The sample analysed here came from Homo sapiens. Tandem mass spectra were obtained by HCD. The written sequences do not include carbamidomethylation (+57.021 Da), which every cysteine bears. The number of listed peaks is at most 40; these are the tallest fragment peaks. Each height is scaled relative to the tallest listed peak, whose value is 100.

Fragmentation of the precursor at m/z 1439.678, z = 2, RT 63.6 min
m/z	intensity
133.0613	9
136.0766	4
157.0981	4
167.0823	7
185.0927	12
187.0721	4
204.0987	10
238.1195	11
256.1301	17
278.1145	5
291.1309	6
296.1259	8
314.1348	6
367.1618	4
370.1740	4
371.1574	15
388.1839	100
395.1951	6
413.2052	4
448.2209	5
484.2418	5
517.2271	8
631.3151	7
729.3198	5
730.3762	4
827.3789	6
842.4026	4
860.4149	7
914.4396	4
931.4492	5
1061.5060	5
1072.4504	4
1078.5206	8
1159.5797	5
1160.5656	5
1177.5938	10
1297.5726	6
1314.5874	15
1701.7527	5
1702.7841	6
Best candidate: IGYNPDTVAFVPISGWNGDNMLEPSAN
Confidence in the match: 0.90
Theoretical neutral mass: 2877.3280 Da
Share of listed intensity explained: 84%
Bond coverage: 10 of 26
Ion assignments: {"y4": 388.1839, "int(PSA)": 256.1301, "y4-17": 371.1574, "int(PS)": 185.0927, "int(PSA-18)": 238.1195, "b11": 1177.5938, "y2": 204.0987, "y1": 133.0613, "int(PDT-18)": 296.1259, "y5": 517.2271, "b10": 1078.5206, "int(PDTVAF)": 631.3151, "b8": 860.4149, "int(PS-18)": 167.0823, "y3": 291.1309, "int(PDT)": 314.1348, "b11-17": 1160.5656, "b9": 931.4492, "b11-18": 1159.5797, "b4": 448.2209, "y16": 1701.7527, "int(PDTVA)": 484.2418, "b10-17": 1061.5060, "int(YN)": 278.1145, "int(PS-28)": 157.0981, "y2-17": 187.0721, "y4-18": 370.1740, "b8-18": 842.4026, "Y immonium": 136.0766, "int(PDTV)": 413.2052}